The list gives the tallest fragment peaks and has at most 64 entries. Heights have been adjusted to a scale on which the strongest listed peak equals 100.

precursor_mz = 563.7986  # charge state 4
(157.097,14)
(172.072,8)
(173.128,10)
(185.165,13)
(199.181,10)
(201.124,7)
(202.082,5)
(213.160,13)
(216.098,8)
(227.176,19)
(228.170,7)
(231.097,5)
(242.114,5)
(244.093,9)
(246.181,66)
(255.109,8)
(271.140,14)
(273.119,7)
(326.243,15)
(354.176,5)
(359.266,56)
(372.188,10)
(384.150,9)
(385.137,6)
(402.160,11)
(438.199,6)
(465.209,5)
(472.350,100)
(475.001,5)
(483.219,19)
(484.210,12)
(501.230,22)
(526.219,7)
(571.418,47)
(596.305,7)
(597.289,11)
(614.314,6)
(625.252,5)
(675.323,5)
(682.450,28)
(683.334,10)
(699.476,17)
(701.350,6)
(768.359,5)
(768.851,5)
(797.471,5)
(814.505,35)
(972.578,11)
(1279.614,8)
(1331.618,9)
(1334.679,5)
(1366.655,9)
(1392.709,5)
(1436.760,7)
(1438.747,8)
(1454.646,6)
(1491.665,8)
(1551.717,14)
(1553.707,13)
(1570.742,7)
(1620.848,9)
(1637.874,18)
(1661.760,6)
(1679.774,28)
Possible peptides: no peptide assigned

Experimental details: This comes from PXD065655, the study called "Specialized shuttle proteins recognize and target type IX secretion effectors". Origin (species): Flavobacterium johnsoniae. Conditions of this sample: strain: CJ1827 (streptomycin-resistant derivative of ATCC 17061); material: cell lysate; medium: Casitone Yeast Extract (CYE); extract: anti-GFP co-immunoprecipitation after DSSO cross-linking. Proteolytic enzyme: trypsin. The instrument was Q Exactive Plus. Processing: isotope clusters collapsed and converted to charge 1; other peaks left as measured.